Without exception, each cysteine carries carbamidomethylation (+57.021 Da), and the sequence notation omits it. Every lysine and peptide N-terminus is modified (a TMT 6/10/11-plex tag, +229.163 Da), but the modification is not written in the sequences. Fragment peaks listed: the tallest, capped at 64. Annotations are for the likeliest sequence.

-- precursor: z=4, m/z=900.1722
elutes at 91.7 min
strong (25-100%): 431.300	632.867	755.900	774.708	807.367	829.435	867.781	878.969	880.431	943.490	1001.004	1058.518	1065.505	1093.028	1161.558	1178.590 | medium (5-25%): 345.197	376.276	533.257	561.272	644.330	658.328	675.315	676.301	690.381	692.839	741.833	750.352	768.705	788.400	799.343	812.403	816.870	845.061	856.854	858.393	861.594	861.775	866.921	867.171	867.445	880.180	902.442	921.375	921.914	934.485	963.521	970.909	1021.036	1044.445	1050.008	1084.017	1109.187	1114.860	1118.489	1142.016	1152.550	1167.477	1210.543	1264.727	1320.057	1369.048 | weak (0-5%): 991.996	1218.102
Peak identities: 376.276 -> y1+ +K | 861.594 -> y3+ +QK | 431.300 -> y3++ | 1264.727 -> y7+ | 632.867 -> y7++ | 690.381 -> y8++ +D | 755.900 -> y9++ +M | 829.435 -> y10++ +F | 878.969 -> y11++ +V | 943.490 -> y12++ +E | 1001.004 -> y13++ +D | 1058.518 -> y14++ +D | 1142.016 -> y15++ +S(ph) | 1210.543 -> y16++ +H | 807.367 -> y16+++ | 845.061 -> y17+++ +L | 345.197 -> b1+ +D | 561.272 -> b3+ +ES | 675.315 -> b4+ +N | 788.400 -> b5+ +L | 902.442 -> b6+ +N | 1065.505 -> b7+ +Y | 1178.590 -> b8+ +L | 658.328 -> b9++ +H | 741.833 -> b10++ +S(ph) | 799.343 -> b11++ +D | 856.854 -> b12++ +D | 921.375 -> b13++ +E | 970.909 -> b14++ +V | 1044.445 -> b15++ +F | 1167.477 -> b17++ +MD | 1369.048 -> b21++ | 934.485 -> y12-H2O++ | 991.996 -> y13-H2O++ | 1050.008 -> y14-NH3++ | 1093.028 -> y15-H3PO4++ | 1218.102 -> y17-H3PO4++ | 1161.558 -> b8-NH3+ | 692.839 -> b10-H3PO4++ | 750.352 -> b11-H3PO4++ | 921.914 -> b14-H3PO4++ | 1118.489 -> b17-H3PO4++ | 1320.057 -> b21-H3PO4++
Best match: DESNLNYLHS(ph)DDEVFMDNSSDQKK, 99%
Modifications: phosphorylation on S10; Calculated mass: 3596.6587 Da; Measured neutral mass: 3596.660 Da

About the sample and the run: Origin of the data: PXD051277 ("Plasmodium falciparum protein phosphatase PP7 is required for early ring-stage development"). Organism of origin: Plasmodium falciparum 3D7. Conditions of this sample: strain: 3D7 DiCre PP7-HA:loxP; material: schizonts (saponin-lysed parasite pellet); medium: RPMI 1640 with Albumax II in human erythrocytes; extract: SMOAC phosphopeptide enrichment, basic reversed-phase fractionation; tmt channels: vehicle (DMSO) vs rapamycin-induced PP7 disruption, 5 each; fraction: fraction 4. Cleavage enzyme: trypsin. How were the spectra acquired? On Orbitrap Eclipse, using CID.